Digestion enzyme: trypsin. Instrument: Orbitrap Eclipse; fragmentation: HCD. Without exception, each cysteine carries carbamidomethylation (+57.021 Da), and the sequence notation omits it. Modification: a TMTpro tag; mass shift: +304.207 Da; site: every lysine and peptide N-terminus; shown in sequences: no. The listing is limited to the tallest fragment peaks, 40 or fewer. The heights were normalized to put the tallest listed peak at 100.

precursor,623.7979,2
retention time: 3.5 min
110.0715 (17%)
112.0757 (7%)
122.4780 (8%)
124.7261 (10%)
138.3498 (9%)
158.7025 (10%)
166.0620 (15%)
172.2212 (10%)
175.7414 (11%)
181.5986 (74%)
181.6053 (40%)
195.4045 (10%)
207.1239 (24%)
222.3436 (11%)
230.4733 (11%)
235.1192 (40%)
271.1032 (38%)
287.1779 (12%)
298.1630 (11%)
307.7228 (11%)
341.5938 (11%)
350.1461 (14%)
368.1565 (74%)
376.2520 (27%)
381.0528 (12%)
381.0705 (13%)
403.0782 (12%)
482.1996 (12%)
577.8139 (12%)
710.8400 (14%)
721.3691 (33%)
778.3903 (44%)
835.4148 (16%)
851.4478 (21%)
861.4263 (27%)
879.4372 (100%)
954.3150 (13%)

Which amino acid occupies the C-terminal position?
D = aspartate.

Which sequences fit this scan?
ATEDGTPHD [0.99]

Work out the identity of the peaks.
110.0715 -> immonium H; 207.1239 -> int(PH-CO); 235.1192 -> int(PH); 271.1032 -> y2; 350.1461 -> y3-H2O; 368.1565 -> y3; 376.2520 -> b1; 721.3691 -> b4; 778.3903 -> b5; 851.4478 -> a6; 861.4263 -> b6-H2O; 879.4372 -> b6

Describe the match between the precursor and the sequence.
We calculate m/z 623.7972, so the error is +1.2 ppm.